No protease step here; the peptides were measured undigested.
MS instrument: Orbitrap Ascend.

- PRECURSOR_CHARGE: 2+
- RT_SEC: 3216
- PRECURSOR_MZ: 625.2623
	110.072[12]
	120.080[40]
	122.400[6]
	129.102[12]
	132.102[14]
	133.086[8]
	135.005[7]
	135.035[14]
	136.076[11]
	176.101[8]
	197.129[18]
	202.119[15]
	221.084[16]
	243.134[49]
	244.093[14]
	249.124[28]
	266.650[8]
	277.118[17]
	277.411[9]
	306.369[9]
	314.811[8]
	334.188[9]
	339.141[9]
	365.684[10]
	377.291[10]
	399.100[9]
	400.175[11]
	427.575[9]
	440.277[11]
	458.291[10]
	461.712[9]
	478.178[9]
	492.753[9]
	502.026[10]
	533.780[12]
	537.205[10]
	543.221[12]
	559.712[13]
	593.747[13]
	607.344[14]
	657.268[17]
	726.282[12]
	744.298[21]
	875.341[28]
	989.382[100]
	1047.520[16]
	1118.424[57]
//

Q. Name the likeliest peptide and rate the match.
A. FEEHNSMNEL
Est. probability: 0.99

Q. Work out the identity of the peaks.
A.
mz,ion
989.382,b8
1118.424,b9
243.134,y2-H2O
120.080,imm F
249.124,a2
875.341,b7
744.298,b6
277.118,b2
657.268,b5
132.102,y1
244.093,internal NE
559.712,b9++
726.282,b6-H2O
543.221,b4
110.072,imm H
339.141,internal HNS

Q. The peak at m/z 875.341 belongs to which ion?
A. Ion b7 is the peak at m/z 875.341: the first 7 residues (FEEHNSM), charge 1+.